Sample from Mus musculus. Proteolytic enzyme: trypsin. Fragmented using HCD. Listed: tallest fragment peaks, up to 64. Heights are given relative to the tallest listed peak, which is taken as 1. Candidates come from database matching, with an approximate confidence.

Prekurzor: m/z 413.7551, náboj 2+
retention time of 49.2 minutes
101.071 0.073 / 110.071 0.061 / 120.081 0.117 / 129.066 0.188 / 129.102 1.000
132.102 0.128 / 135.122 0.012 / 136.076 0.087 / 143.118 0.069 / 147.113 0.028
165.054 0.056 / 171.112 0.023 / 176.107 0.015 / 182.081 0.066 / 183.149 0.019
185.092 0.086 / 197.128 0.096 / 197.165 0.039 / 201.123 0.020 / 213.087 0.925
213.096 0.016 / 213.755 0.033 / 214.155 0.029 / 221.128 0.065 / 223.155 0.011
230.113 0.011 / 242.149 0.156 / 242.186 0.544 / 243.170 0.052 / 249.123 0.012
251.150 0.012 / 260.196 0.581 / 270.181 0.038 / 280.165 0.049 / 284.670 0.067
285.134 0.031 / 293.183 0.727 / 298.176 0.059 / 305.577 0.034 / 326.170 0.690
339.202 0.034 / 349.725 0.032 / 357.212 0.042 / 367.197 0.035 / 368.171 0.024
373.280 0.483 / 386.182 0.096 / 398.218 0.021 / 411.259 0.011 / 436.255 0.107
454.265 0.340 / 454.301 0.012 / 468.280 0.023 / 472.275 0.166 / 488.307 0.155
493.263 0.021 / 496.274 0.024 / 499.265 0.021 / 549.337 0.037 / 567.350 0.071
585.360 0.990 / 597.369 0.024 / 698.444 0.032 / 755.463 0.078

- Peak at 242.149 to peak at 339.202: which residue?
  Taking the difference yields 97.053, in agreement with proline (P), residue mass 97.053.

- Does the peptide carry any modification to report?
  Nope.

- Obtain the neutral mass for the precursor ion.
  825.496 Da, from (m/z − 1.00728) × 2.

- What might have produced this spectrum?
  QLPDILK (prob. 0.99)

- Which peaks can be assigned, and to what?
  129.102 (y(1)-H2O) | 585.360 (y(5)) | 293.183 (y(5)²⁺) | 326.170 (internal-LPD) | 260.196 (y(2)) | 242.186 (y(2)-H2O) | 373.280 (y(3)) | 242.149 (b(2)) | 488.307 (y(4)) | 101.071 (a(1)) | 567.350 (y(5)-H2O) | 284.670 (y(5)-NH3²⁺) | 243.170 (y(2)-NH3) | 339.202 (b(3)) | 349.725 (y(6)²⁺) | 698.444 (y(6)) | 214.155 (a(2)) | 147.113 (y(1))

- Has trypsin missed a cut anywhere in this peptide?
  Missed sites: 0.

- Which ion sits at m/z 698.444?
  The ion observed at m/z 698.444 is y(6). It represents the last 6 residues (LPDILK), charge 1+.

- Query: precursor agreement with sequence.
  Taking 413.7553 as the calculated m/z, the error equals -0.4 ppm.

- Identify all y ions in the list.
  y1, y2, y3, y4, y5 and y6.